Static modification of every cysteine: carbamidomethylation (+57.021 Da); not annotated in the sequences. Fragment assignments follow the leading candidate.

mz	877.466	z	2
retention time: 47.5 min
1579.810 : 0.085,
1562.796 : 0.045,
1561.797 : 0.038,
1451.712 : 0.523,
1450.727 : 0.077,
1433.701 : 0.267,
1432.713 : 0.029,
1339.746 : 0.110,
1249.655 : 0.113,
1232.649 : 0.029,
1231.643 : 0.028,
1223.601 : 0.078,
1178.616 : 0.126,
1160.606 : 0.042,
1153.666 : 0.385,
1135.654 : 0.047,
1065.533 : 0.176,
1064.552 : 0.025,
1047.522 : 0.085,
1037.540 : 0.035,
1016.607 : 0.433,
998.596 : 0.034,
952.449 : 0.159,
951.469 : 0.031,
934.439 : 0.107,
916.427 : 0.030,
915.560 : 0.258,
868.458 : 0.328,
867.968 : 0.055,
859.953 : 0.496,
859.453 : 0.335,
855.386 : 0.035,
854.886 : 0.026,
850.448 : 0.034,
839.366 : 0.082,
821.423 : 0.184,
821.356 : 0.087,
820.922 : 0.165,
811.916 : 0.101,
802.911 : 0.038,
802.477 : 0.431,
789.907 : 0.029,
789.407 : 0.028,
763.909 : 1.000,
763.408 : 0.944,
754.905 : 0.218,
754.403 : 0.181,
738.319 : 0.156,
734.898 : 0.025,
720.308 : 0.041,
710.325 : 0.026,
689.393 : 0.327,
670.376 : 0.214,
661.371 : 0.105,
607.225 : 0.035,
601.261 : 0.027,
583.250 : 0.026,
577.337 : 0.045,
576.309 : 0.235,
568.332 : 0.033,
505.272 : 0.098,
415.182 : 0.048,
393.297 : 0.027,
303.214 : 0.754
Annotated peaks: {"y2": 303.214, "b4": 415.182, "y4": 505.272, "y10-H2O++": 568.332, "y5": 576.309, "y10++": 577.337, "b5-H2O": 583.250, "b5": 601.261, "y11-H2O++": 661.371, "y11++": 670.376, "y6": 689.393, "a6": 710.325, "b6-H2O": 720.308, "y12++": 734.898, "b6": 738.319, "y13-H2O++": 754.403, "y13-H2O++ iso1": 754.905, "y13++": 763.408, "y13++ iso1": 763.909, "y7": 802.477, "y14-H2O++": 811.916, "y14++": 820.922, "b7-H2O": 821.356, "y14++ iso1": 821.423, "b7": 839.366, "prec-H2O++": 868.458, "y8": 915.560, "b8-H2O": 934.439, "b8": 952.449, "y9-H2O": 998.596, "y9": 1016.607, "a9": 1037.540, "b9-H2O": 1047.522, "b9": 1065.533, "y10-H2O": 1135.654, "y10": 1153.666, "b10-H2O": 1160.606, "b10": 1178.616, "b11-H2O": 1231.643, "b11-H2O iso1": 1232.649, "b11": 1249.655, "y11": 1339.746, "b13-H2O": 1433.701, "b13": 1451.712, "b14-H2O": 1561.797, "b14-H2O iso1": 1562.796, "b14": 1579.810}
Putative IDs:
* IN[Deamidated]GEWHTIILASDKR | confident, 99%
Bonds covered: 13 of 14 | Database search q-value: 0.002

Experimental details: The sample derives from Mus musculus. Sample details: genotype: humanized sickle cell disease (Townes); material: urinary exosomes. Digestion protease: trypsin. Instrument used: LTQ Orbitrap. Fragmentation used: CID.